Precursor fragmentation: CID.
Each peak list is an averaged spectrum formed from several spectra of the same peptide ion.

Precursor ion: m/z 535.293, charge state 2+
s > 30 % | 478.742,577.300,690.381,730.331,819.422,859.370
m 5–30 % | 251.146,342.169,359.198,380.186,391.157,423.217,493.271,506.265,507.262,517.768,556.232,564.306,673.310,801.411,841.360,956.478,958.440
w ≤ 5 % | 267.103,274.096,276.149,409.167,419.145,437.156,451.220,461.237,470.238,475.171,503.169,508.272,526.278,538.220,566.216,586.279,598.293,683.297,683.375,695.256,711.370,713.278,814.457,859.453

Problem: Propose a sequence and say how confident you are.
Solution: LHELAFPSR
Confidence in the match: 99%
Competing matches: none in contention

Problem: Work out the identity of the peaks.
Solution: 359.198 [y3], 506.265 [y4], 577.300 [y5], 690.381 [y6], 819.422 [y7], 956.478 [y8], 478.742 [y8²⁺], 251.146 [b2], 380.186 [b3], 493.271 [b4], 564.306 [b5], 711.370 [b6], 342.169 [y3-NH3], 801.411 [y7-H2O], 683.375 [a6], 526.278 [parent-H2O²⁺], 267.103 [int(HE)], 451.220 [int(HELA)], 461.237 [int(ELAF)], 507.262 [y4 iso1], 508.272 [y4 iso2]

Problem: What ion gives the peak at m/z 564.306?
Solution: m/z 564.306 is due to b5, that is, the first 5 residues (LHELA), charge 1+.

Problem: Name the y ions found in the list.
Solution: y3, y4, y5, y6, y7 and y8.

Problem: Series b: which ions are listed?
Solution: b2, b3, b4, b5 and b6.